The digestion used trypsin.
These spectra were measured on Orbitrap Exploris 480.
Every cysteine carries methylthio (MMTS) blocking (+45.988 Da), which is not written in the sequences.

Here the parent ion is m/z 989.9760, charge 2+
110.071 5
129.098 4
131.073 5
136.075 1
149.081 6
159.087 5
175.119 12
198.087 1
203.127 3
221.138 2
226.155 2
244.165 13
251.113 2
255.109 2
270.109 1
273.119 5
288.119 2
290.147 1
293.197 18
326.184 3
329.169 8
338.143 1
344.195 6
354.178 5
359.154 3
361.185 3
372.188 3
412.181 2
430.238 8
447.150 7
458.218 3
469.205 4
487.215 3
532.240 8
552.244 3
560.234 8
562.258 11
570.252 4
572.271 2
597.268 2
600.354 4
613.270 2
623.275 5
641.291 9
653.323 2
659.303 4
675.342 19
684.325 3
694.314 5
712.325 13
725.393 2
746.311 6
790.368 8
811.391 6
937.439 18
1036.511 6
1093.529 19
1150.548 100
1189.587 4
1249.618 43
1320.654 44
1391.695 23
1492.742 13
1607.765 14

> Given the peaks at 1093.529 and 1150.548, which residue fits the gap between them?
For a gap of 57.019, the match is glycine (G), with residue mass 57.021.

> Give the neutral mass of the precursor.
Neutral mass = 2 × (m/z − 1.00728) = 1977.937 Da.

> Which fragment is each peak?
175.12 -> y(1) +R | 290.15 -> y(2) +D | 361.19 -> y(3) +A | 562.26 -> y(5) +SN | 675.34 -> y(6) +I | 790.37 -> y(7) +D | 937.44 -> y(8) +F | 1036.51 -> y(9) +V | 1093.53 -> y(10) +G | 1150.55 -> y(11) +G | 1249.62 -> y(12) +V | 1320.65 -> y(13) +A | 1391.70 -> y(14) +A | 1492.74 -> y(15) +T | 1607.77 -> y(16) +D | 273.12 -> b(4) | 372.19 -> b(5) +V | 487.22 -> b(6) +D | 659.30 -> b(8) +TA | 1189.59 -> b(14) | 198.09 -> b(3)-H2O | 255.11 -> b(4)-H2O | 354.18 -> b(5)-H2O | 469.21 -> b(6)-H2O | 570.25 -> b(7)-H2O | 641.29 -> b(8)-H2O | 712.33 -> b(9)-H2O | 811.39 -> b(10)-H2O | 344.20 -> a(5) | 270.11 -> int(DTA-H2O) | 288.12 -> int(DTA) | 359.15 -> int(DTAA)

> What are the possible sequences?
GTGGVDTAAVGGVFDISNADR
Posterior probability: 99%

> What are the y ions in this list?
y1, y2, y3, y5, y6, y7, y8, y9, y10, y11, y12, y13, y14, y15 and y16.